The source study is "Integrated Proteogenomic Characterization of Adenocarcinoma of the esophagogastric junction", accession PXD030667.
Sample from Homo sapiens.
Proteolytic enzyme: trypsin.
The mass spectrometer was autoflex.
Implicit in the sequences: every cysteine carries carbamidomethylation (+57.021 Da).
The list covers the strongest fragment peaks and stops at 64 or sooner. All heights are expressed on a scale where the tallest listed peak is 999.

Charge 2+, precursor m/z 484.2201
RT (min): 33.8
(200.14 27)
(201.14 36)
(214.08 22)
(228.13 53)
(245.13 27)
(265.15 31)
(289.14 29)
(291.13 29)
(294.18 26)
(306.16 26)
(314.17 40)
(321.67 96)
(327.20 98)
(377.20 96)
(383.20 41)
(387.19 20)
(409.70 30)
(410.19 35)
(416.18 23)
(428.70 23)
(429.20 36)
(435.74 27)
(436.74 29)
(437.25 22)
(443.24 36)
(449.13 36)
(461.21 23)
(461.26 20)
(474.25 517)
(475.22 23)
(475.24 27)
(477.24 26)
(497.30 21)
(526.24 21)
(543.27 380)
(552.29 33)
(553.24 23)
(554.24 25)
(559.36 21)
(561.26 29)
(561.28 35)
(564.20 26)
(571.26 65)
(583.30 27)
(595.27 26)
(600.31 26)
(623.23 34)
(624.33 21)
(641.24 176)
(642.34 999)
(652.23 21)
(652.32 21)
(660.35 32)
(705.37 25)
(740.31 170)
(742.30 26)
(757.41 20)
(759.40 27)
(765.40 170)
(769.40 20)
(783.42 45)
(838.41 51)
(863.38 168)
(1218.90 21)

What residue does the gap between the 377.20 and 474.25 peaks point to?
The gap comes to 97.05. The residue that fits is proline (P), residue mass 97.05.

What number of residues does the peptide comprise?
The peptide has 8 residues.

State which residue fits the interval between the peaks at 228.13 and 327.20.
The separation is 99.07, consistent with valine (V) at residue mass 99.07.

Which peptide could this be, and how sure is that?
- NLVS(ph)PAMR: near certain

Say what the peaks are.
642.34 y6-H3PO4 | 474.25 y4 | 543.27 y5-H3PO4 | 641.24 y5 | 740.31 y6 | 327.20 b3 | 321.67 y6-H3PO4²⁺ | 377.20 y3 | 228.13 b2 | 623.23 y5-H2O | 289.14 y2-NH3 | 200.14 a2 | 306.16 y2 | 475.22 p-H2O²⁺

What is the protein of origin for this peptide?
Nuclear receptor coactivator 6 (NCOA6, Q14686), residues 1478 to 1485.